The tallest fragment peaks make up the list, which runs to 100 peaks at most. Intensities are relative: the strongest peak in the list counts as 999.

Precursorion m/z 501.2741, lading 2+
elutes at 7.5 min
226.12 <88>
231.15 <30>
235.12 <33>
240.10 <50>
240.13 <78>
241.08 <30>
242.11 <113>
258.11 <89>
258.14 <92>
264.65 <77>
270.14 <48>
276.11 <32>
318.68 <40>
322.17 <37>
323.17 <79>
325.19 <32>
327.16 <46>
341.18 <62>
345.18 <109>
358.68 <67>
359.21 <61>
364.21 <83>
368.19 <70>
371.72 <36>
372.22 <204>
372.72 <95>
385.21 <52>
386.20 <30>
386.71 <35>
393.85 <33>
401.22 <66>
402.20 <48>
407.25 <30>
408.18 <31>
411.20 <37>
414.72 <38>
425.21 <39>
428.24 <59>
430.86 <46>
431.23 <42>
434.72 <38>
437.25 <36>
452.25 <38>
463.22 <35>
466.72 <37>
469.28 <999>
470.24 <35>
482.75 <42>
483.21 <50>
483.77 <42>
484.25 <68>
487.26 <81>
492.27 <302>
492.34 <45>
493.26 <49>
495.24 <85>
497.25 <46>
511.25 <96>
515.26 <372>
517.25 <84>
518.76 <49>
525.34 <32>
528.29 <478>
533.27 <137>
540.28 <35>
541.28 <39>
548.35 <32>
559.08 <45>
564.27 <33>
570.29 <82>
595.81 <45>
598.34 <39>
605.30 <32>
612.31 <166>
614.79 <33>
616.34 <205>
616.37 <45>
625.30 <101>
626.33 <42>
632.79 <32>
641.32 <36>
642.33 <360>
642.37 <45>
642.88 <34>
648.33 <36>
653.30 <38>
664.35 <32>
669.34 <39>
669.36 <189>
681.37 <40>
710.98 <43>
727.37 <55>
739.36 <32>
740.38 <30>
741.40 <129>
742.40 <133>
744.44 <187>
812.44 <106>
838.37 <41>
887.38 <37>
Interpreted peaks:
mz,ion
372.22,y3 +PQK
469.28,y4 +P
616.34,y5 +F
744.44,y6 +K
372.72,y6^2+
258.11,b2 +EQ
386.20,b3 +K
533.27,b4 +F
727.37,b6 +PP
258.14,y2-NH3
452.25,y4-NH3
364.21,y6-NH3^2+
428.24,y7-NH3^2+
240.10,b2-H2O
241.08,b2-NH3
368.19,b3-H2O
515.26,b4-H2O
612.31,b5-H2O
492.27,precursor-H2O^2+
323.17,PPQ internal
470.24,FPPQ internal
Sequence: EQKFPPQK, firm
Chemical formula: C46H72N12O13 | Calculated monoisotopic mass: 1000.5342 Da | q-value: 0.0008 | Neutral mass: 1000.534 Da | Peptide ends: one end was not made by the enzyme

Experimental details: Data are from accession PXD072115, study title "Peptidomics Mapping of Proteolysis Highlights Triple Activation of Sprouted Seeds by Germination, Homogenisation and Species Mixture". Endogenous peptides loaded on EvoTips; EvoSep One 30 samples-per-day method on a C18 Endurance column (15 cm), 44 min gradient; timsTOF Pro positive mode with TIMS and PASEF data-dependent acquisition, m/z 100-1700. Acquisition was done on timsTOF Pro.